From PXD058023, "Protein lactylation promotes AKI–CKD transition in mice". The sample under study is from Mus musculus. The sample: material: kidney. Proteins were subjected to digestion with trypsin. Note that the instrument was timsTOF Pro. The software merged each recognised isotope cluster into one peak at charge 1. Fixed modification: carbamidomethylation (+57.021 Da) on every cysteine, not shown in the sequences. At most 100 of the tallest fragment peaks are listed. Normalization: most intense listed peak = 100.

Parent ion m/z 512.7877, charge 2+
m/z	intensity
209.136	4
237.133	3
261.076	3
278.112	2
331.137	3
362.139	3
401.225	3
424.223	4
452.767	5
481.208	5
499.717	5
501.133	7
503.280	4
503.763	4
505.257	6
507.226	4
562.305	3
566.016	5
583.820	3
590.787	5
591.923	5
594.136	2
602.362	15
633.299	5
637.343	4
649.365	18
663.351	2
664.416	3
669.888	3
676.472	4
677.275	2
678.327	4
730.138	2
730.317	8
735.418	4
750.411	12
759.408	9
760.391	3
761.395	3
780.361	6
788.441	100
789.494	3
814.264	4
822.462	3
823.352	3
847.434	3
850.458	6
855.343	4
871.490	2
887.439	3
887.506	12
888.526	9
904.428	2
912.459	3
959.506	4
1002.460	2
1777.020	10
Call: HVWK(hib)VNR
P(correct): 90%
Modifications: hydroxyisobutyrylation on K4; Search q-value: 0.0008; From protein: Protein mono-ADP-ribosyltransferase PARP3 (Parp3, Q3ULW8); Protein positions: 357-363; Protein's organism: Mus musculus
Annotation:
- y4, 602.362
- y5 +W, 788.441
- y6 +V, 887.506
- b2 +HV, 237.133
- b4 +WK(hib), 637.343
- b6 +VN, 850.458
- a2, 209.136
- a6, 822.462